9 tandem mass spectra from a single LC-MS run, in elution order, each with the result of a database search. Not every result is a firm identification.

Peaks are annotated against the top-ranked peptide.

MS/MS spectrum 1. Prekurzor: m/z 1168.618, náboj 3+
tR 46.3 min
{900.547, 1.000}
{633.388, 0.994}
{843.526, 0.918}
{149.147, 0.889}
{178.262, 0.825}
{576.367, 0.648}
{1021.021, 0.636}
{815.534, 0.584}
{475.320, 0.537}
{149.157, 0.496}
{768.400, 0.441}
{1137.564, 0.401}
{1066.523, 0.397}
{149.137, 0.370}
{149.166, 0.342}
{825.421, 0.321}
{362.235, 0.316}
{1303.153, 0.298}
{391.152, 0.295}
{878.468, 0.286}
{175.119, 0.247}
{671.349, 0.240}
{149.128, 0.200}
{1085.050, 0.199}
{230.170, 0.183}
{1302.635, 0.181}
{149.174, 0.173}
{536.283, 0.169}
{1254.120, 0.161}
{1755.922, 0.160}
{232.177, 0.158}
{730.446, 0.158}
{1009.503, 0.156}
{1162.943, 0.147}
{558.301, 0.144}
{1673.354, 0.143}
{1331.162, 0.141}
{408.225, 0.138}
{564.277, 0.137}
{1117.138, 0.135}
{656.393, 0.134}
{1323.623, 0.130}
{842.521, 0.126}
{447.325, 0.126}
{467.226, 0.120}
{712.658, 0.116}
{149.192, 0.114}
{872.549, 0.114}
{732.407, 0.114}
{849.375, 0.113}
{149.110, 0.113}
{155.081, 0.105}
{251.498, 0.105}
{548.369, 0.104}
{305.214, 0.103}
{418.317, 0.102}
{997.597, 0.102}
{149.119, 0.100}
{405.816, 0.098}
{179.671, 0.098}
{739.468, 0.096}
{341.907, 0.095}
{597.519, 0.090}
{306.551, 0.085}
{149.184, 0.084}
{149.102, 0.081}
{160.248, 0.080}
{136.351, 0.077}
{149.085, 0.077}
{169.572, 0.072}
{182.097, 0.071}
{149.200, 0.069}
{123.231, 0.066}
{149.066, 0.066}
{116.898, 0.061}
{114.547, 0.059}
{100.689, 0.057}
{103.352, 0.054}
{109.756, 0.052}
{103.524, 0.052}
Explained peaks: 175.119: y1, 558.301: y6, 671.349: y7, 768.400: y8, 825.421: y9, 1009.503: y11, 1066.523: y12, 1137.564: y13, 1323.623: y15, 1755.922: y16, 878.468: y16^2+, 1021.021: y19^2+, 1085.050: y21^2+, 1254.120: y25^2+, 1331.162: y27^2+, 362.235: b1, 475.320: b2, 576.367: b3, 633.388: b4, 730.446: b5, 843.526: b6, 900.547: b7, 997.597: b8, 447.325: a2, 548.369: a3, 815.534: a6, 872.549: a7, 1162.943: prec-NH3^3+, 155.081: int. GP, 467.226: int. P(ox)GPAGA, 305.214: intact tag
Sequences that fit:
* (tmtpro)-GLTGPIGPP(ox)GPAGAP(ox)GDK(tmtpro)GEAGPSGPP(ox)GPTGAR: 65%

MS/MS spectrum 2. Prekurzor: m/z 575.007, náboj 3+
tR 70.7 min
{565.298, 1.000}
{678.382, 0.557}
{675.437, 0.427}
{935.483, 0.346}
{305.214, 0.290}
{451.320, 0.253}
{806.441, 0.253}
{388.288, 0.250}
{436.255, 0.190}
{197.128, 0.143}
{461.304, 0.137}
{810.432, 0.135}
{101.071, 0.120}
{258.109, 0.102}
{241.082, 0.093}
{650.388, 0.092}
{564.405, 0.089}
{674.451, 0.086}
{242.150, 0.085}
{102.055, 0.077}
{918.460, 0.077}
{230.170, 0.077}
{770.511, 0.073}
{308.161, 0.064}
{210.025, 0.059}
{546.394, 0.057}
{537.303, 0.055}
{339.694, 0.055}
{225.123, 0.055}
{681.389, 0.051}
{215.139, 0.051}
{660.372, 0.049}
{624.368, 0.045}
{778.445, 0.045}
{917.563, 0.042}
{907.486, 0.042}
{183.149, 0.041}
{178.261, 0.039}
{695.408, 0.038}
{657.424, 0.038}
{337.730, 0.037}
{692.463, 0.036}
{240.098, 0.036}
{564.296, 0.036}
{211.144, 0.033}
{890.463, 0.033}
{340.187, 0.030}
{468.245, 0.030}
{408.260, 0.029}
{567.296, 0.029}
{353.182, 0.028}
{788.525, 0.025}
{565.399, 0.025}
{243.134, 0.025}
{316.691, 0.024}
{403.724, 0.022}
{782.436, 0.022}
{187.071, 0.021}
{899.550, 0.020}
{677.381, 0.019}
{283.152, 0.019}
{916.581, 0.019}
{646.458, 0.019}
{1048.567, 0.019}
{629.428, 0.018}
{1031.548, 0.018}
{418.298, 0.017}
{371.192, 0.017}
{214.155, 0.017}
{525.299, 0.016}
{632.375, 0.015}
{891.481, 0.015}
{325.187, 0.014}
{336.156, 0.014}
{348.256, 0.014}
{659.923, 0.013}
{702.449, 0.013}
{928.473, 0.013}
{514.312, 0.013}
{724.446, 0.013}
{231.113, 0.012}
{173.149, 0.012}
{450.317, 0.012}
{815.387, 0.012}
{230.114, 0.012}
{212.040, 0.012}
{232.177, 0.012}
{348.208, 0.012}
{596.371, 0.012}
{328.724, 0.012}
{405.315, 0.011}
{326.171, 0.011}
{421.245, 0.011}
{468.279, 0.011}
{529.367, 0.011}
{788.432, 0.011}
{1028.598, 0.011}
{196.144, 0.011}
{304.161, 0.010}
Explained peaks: 451.320: y1, 564.405: y2, 675.437: y3, 788.525: y4, 917.563: y5, 436.255: b1, 565.298: b2, 678.382: b3, 806.441: b4, 935.483: b5, 1048.567: b6, 546.394: y2-H2O, 657.424: y3-H2O, 770.511: y4-H2O, 899.550: y5-H2O, 1028.598: y6-NH3, 514.312: y6-H2O^2+, 660.372: b3-H2O, 788.432: b4-H2O, 918.460: b5-NH3, 1031.548: b6-NH3, 408.260: a1, 537.303: a2, 650.388: a3, 778.445: a4, 907.486: a5, 197.128: int. IQ(-nh3)-CO, 214.155: int. LQ-CO, 215.139: int. EL-CO, 225.123: int. IQ(-nh3), 230.114: int. QE-CO, 240.098: int. QE-H2O, 242.150: int. LQ, 243.134: int. EL, 258.109: int. QE, 353.182: int. ELQ-H2O, 371.192: int. ELQ, 101.071: immonium Q, 102.055: immonium E, 305.214: intact tag
Sequences that fit:
* (tmtpro)-MELQEIQ(-nh3)LK(tmtpro): 35%
* (tmtpro)-MEIQEIQ(-nh3)LK(tmtpro): 35%
These differ only by I and L, which have the same mass.

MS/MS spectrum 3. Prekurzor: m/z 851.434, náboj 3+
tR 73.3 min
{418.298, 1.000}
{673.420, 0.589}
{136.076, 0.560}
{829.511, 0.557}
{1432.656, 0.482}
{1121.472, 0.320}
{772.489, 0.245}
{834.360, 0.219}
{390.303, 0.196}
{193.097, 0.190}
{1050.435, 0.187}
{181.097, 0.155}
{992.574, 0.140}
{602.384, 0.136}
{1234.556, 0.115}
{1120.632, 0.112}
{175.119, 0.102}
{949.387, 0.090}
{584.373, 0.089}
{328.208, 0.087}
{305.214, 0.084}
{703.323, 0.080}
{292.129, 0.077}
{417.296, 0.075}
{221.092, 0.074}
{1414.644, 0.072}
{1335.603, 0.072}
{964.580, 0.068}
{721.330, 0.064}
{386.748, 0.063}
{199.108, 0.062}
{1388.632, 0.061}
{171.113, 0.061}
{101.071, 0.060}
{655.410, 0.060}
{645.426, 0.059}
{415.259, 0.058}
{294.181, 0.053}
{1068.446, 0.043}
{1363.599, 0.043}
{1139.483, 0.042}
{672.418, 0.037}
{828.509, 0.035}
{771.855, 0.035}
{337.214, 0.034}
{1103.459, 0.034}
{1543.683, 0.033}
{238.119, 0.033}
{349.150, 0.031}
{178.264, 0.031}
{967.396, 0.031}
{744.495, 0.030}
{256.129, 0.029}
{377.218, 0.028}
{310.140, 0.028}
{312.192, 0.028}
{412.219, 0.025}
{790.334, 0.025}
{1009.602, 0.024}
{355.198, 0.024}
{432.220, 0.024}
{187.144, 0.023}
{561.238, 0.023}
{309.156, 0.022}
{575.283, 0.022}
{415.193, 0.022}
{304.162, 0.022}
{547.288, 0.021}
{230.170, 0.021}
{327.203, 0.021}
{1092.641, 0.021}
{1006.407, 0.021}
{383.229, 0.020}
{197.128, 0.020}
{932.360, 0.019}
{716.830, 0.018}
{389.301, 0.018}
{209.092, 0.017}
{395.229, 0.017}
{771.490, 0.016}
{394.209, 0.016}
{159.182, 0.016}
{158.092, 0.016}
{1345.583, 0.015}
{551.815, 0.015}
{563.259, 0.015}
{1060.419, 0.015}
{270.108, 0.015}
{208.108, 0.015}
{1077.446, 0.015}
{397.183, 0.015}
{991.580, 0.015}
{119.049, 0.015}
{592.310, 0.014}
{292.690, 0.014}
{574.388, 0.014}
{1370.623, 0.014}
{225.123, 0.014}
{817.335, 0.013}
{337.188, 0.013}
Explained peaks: no assignments
Sequences that fit: unidentified

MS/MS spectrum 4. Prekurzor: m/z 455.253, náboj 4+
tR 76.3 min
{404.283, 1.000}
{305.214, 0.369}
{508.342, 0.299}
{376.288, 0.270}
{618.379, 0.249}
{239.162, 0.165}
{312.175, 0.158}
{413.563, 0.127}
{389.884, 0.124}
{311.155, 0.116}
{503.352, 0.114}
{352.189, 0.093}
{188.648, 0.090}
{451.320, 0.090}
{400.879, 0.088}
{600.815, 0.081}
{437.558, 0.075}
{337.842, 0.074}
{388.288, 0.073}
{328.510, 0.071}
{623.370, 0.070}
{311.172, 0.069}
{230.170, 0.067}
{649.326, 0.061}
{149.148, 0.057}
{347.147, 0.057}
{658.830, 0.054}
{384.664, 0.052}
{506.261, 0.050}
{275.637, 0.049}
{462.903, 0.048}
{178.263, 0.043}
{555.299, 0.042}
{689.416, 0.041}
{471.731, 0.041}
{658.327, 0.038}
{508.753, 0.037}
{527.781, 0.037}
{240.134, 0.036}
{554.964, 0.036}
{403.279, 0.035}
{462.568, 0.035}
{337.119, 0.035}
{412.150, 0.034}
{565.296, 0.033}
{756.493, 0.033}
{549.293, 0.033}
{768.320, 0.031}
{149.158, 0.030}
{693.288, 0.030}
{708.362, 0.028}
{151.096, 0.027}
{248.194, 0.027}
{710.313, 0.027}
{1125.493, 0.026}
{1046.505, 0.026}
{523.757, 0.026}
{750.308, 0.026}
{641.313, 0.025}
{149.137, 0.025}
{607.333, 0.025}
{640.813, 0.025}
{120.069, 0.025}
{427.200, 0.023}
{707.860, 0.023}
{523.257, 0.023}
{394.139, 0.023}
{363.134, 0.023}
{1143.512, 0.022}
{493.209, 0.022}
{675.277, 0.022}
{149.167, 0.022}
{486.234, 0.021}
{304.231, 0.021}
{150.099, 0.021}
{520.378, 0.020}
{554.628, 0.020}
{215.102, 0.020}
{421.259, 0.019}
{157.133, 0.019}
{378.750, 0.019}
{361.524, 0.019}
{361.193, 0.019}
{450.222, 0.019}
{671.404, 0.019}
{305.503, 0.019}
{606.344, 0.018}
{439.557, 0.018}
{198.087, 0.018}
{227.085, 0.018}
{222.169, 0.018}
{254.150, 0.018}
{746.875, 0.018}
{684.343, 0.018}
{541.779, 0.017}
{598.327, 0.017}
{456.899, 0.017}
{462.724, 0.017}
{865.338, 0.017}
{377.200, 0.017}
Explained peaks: 451.320: y1, 508.342: y2, 508.753: y7^2+, 565.296: y8^2+, 600.815: y9^2+, 658.327: y10^2+, 707.860: y11^2+, 404.283: b1, 503.352: b2, 618.379: b3, 689.416: b4, 471.731: y6-NH3^2+, 649.326: y10-H2O^2+, 671.404: b4-H2O, 376.288: a1, 305.214: intact tag, 658.830: y10^2+ 13C, 708.362: y11^2+ 13C
Sequences that fit:
* (tmtpro)-VVDALGNAIDGK(tmtpro) + a calcium ion in place of two protons (+37.947 Da) (site open): 90%
Source protein: ATP synthase F(1) complex subunit alpha, mitochondrial (Atp5f1a, Q03265)

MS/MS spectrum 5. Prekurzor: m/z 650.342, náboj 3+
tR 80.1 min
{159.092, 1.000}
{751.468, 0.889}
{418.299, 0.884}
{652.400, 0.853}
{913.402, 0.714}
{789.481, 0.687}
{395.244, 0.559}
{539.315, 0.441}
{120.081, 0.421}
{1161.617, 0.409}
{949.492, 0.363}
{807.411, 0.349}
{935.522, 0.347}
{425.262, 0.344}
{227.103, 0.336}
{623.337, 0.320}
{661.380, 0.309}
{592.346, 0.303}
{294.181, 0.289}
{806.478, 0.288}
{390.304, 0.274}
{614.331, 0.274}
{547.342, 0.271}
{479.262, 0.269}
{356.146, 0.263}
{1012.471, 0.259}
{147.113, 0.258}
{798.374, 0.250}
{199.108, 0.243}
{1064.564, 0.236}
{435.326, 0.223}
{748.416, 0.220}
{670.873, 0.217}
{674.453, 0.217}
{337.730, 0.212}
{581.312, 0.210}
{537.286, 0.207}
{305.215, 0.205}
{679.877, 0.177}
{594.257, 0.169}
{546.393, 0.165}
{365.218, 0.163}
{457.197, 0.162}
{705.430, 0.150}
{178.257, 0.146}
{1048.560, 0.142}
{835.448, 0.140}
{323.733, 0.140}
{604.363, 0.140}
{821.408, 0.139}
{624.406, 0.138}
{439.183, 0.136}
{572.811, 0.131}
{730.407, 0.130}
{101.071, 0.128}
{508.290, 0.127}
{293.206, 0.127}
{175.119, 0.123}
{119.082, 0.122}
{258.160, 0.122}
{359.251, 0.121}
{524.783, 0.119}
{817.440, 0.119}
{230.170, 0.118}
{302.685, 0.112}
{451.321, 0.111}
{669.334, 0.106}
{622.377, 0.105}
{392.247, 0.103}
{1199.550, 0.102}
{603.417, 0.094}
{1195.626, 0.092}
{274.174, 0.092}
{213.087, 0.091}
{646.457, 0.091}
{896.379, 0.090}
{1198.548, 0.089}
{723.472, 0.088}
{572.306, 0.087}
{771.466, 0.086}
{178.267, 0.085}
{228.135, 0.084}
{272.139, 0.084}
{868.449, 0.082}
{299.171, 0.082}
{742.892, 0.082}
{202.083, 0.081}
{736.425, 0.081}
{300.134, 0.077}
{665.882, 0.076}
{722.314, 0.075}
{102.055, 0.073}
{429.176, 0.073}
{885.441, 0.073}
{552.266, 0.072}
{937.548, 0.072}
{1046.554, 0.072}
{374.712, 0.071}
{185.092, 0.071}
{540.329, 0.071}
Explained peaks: 175.119: y1, 425.262: y3, 669.334: y5, 798.374: y6, 913.402: y7, 1012.471: y8, 1198.548: y9, 392.247: b1, 539.315: b2, 652.400: b3, 751.468: b4, 937.548: b5, 896.379: y7-NH3, 624.406: a3, 723.472: a4, 102.055: immonium E, 120.081: immonium F, 159.092: immonium W, 305.215: intact tag, 1199.550: y9 13C
Sequences that fit:
* (tmtpro)-SFLVWVN(deam)EEDHLR: 99%
Modified residues: a TMTpro tag on the N-terminus and deamidation on N7; Source protein: Creatine kinase M-type (Ckm, P07310)

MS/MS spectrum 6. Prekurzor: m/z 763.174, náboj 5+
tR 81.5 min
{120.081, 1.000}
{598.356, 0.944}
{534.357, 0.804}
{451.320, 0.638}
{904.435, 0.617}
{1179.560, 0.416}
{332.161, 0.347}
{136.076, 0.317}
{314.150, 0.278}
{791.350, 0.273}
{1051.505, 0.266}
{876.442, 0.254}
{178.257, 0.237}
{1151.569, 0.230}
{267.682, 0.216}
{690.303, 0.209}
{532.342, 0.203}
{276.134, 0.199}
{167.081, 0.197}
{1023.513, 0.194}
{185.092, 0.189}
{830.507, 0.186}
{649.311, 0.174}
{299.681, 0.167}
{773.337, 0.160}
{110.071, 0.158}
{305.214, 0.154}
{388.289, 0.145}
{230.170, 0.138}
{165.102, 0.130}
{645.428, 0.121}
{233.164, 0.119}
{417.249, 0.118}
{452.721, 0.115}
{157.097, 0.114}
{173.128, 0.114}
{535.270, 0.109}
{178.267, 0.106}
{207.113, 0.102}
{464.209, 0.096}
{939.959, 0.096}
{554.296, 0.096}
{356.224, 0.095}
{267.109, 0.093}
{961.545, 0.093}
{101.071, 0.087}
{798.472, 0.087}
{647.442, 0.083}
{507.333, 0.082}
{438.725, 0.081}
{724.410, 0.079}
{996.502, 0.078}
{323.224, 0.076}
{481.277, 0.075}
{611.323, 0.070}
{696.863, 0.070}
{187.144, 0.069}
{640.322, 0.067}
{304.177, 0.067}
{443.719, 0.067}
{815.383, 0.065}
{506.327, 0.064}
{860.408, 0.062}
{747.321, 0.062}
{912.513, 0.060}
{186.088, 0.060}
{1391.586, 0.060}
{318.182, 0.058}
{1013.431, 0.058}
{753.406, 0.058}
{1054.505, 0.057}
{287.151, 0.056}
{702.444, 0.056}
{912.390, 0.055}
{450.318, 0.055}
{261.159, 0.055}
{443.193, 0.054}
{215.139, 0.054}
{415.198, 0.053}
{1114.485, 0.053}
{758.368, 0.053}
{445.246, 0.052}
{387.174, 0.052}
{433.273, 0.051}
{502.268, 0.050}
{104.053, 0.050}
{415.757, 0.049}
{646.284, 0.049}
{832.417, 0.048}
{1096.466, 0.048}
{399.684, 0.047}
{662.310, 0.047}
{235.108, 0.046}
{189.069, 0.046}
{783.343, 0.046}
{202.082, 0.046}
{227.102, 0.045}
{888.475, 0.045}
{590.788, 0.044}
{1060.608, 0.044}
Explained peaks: 451.320: y1, 598.356: y2, 299.681: y2^2+, 356.224: y3^2+, 798.472: y4, 912.513: y5, 1151.569: y18^2+, 304.177: b2, 464.209: b3, 690.303: b5, 791.350: b6, 904.435: b7, 452.721: b7^2+, 1051.505: b8, 1179.560: b9, 534.357: y2-CH4SO, 267.682: y2-CH4SO^2+, 647.442: y3-CH4SO, 287.151: b2-NH3, 773.337: b6-H2O, 387.174: b6-H2O^2+, 443.719: b7-H2O^2+, 662.310: a5, 876.442: a7, 1023.513: a8, 157.097: int. PS-CO, 167.081: int. PS-H2O, 185.092: int. PS, 187.144: int. TL-CO, 189.069: int. GM, 202.082: int. NS, 207.113: int. SF-CO, 215.139: int. TL, 227.102: int. PE, 233.164: int. LF-CO, 235.108: int. SF, 261.159: int. LF, 267.109: int. HE, 276.134: int. FQ, 314.150: int. PSF-H2O, 318.182: int. FIG, 332.161: int. PSF, 445.246: int. PSFI, 502.268: int. PSFIG, 101.071: immonium Q, 104.053: immonium M, 110.071: immonium H, 120.081: immonium F, 136.076: immonium Y, 305.214: intact tag
Sequences that fit:
* FRC(cam)PETLFQPSFIGMESAGIHETTYNSIM(ox)K(tmtpro): 90%
Modified residues: carbamidomethylation on C3, oxidation on M29 and a TMTpro tag on K30

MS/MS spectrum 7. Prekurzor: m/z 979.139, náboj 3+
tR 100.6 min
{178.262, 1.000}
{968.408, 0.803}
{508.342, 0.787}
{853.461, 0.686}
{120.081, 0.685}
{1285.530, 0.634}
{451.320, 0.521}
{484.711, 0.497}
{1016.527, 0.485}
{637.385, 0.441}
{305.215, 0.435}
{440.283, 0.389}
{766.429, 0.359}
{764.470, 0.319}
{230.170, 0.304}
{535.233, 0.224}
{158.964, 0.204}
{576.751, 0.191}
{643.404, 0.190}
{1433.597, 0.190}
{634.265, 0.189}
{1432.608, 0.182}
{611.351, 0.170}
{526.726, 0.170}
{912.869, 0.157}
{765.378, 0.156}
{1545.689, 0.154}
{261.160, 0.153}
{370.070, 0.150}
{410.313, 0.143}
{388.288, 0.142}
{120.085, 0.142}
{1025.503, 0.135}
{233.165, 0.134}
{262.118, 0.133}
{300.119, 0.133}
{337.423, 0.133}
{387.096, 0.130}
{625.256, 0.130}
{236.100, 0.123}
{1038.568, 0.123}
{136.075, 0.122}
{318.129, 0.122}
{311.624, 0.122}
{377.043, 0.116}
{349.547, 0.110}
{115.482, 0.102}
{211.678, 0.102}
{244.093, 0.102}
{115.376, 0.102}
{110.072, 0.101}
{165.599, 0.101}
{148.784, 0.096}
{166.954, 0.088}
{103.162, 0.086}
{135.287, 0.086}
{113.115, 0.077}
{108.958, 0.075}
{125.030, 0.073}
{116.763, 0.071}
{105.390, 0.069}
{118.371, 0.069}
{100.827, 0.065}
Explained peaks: 451.320: y1, 508.342: y2, 637.385: y3, 766.429: y4, 853.461: y5, 1016.527: y6, 968.408: b5, 1285.530: b8, 1432.608: b9, 1545.689: b10, 233.165: int. FI-CO, 244.093: int. EN, 261.160: int. FI, 262.118: int. FN, 300.119: int. TTD-H2O, 318.129: int. TTD, 120.081: immonium F, 136.075: immonium Y, 305.215: intact tag
Sequences that fit:
* (tmtpro)-C(cam)N(-nh3)ENYTTDFIFNLYSEEGK(tmtpro): 35%
* (tmtpro)-C(cam)NEN(-nh3)YTTDFIFNLYSEEGK(tmtpro): 35%
Localization is not certain.

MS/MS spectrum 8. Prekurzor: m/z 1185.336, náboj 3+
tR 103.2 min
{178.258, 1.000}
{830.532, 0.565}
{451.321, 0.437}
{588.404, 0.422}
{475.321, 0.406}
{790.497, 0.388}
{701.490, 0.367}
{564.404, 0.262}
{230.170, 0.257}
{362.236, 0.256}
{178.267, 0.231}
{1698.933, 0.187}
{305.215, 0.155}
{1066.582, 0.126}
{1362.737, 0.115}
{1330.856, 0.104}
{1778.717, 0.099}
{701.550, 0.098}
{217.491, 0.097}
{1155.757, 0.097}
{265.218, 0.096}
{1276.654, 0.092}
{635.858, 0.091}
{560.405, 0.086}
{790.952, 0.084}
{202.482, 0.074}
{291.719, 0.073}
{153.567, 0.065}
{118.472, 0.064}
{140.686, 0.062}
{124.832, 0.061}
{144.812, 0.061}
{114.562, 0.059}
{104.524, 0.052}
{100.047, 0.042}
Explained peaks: 451.321: y1, 564.404: y2, 790.497: y4, 362.236: b1, 475.321: b2, 588.404: b3, 701.490: b4, 830.532: b5, 560.405: a3, 305.215: intact tag
Sequences that fit:
* (tmtpro)-GLLIEPAANSYLLAERDLYLENPEIK(tmtpro) picked at isotope +1: 45%
* (tmtpro)-GLLIEPAAN(deam)SYLLAERDLYLENPEIK(tmtpro): 40%
The 1 Da shift has two readings: isotope or deamidation.
Source protein: Protein-glutamine gamma-glutamyltransferase 2 (Tgm2, P21981)

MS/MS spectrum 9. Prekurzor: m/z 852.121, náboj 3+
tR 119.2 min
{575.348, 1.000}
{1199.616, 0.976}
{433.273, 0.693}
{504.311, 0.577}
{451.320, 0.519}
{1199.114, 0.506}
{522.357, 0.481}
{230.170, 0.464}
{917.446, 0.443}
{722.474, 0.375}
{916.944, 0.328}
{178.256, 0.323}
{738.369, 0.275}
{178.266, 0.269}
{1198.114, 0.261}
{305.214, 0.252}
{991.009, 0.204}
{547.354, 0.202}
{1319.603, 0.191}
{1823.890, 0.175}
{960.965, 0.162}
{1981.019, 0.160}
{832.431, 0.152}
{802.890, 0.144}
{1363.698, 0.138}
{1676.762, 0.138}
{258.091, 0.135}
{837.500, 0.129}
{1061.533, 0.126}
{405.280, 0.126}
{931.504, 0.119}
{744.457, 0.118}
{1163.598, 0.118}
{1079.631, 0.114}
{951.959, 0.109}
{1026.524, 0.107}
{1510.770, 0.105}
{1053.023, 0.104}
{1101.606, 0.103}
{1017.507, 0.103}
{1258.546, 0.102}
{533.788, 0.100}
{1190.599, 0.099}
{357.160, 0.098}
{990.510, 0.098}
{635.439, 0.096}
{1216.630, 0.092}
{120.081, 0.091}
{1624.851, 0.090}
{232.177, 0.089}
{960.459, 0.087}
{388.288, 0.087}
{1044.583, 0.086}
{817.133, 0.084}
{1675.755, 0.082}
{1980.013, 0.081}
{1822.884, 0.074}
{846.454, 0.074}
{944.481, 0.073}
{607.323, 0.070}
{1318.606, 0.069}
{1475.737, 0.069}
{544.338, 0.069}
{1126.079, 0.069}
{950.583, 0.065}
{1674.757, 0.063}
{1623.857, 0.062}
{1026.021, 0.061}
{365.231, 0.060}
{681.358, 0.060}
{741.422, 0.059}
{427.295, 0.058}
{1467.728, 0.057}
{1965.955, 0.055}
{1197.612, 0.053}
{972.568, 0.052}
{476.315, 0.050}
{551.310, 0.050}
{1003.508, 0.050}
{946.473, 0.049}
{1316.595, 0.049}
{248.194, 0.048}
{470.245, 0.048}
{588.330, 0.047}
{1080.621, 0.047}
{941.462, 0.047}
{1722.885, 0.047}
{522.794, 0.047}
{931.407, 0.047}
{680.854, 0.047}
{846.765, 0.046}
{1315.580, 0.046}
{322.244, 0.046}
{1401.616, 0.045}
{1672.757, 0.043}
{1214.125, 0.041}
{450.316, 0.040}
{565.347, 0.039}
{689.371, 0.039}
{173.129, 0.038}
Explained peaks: 451.320: y1, 522.357: y2, 635.439: y3, 722.474: y4, 837.500: y5, 950.583: y6, 1079.631: y7, 1216.630: y8, 1363.698: y9, 1510.770: y10, 1623.857: y11, 1980.013: y14, 990.510: y14^2+, 1026.021: y15^2+, 1061.533: y16^2+, 433.273: b1, 504.311: b2, 575.348: b3, 832.431: b5, 931.504: b6, 1044.583: b7, 1475.737: b10, 1199.616: y8-NH3, 1017.507: y15-NH3^2+, 1053.023: y16-NH3^2+, 405.280: a1, 476.315: a2, 547.354: a3, 846.454: prec-NH3^3+, 258.091: int. PC(cam), 357.160: int. PC(cam)V, 470.245: int. PC(cam)VL, 120.081: immonium F, 305.214: intact tag, 991.009: y14^2+ 13C, 1026.524: y15^2+ 13C, 1624.851: y11 13C, 1981.019: y14 13C
Sequences that fit:
* (tmtpro)-QAAPC(cam)VLFFDELDSIAK(tmtpro) + a sodium ion in place of a proton (+21.982 Da) (site open): 90%
Source protein: Transitional endoplasmic reticulum ATPase (Vcp, Q01853)

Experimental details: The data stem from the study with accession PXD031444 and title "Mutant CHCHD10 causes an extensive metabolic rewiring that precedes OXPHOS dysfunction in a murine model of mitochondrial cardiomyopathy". Organism of origin: Mus musculus. Conditions of this sample: material: heart. The enzyme used for digestion was trypsin. The spectra come from Orbitrap Fusion Lumos, and fragmentation was by HCD.